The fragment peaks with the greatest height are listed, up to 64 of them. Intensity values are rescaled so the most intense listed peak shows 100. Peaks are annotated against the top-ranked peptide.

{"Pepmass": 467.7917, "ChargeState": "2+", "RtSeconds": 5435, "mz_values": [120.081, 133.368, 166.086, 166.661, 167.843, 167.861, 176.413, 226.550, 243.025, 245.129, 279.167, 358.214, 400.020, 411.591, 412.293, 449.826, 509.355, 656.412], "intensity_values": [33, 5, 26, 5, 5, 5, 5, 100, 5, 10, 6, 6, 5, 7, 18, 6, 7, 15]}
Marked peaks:
immonium F	120.081
y1	166.086
y2	279.167
internal IPF	358.214
b4	412.293
b5	509.355
b6	656.412
Potential peptides:
1) KAVIPFLF (near certain, 99%)
Modifications: none
Error: +0.1 ppm
Intensity explained: 41%
Backbone bonds with an ion: 4 of 7

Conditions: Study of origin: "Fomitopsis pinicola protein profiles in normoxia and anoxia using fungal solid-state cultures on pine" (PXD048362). Sample origin: Fomitopsis pinicola. Digested with trypsin. Acquired on Orbitrap Exploris 480.